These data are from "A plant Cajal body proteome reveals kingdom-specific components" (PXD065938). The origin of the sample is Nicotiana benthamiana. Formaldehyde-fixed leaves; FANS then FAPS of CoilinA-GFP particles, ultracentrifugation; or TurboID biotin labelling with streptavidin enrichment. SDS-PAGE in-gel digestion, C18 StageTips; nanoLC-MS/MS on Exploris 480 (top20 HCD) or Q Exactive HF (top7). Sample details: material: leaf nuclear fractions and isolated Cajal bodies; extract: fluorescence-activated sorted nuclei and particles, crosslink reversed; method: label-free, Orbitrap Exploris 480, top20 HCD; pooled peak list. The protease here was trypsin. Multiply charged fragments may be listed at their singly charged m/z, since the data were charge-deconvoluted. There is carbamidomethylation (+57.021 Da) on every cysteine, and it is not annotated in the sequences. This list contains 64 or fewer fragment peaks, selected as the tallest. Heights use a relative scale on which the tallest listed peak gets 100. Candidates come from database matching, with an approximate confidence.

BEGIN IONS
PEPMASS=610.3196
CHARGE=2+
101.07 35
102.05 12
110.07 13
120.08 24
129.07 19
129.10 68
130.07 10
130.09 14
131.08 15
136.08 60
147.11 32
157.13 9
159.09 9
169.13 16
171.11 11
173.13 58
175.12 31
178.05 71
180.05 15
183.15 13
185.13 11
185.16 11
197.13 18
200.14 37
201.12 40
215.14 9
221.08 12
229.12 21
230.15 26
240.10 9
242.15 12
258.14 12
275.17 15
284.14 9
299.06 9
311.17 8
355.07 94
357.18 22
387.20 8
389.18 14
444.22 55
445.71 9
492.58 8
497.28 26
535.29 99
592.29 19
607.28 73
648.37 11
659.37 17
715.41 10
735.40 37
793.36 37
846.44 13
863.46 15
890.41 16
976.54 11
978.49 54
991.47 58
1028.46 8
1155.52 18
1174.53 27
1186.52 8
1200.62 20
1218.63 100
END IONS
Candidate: GALDQSLPYQK (prob. 0.99)
Modified residues: none | Share of listed intensity explained: 32% | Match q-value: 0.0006 | Measured neutral mass: 1218.625 Da
Identified fragments: 535.29 y4; 129.10 y1-H2O; 136.08 Y immonium; 978.49 y8; 735.40 y6; 101.07 a2; 147.11 y1; 357.18 b4; 129.07 b2; 863.46 y7; 275.17 y2; 389.18 int PYQ; 130.09 y1-NH3; 846.44 y7-NH3; 242.15 b3; 258.14 y2-NH3; 648.37 y5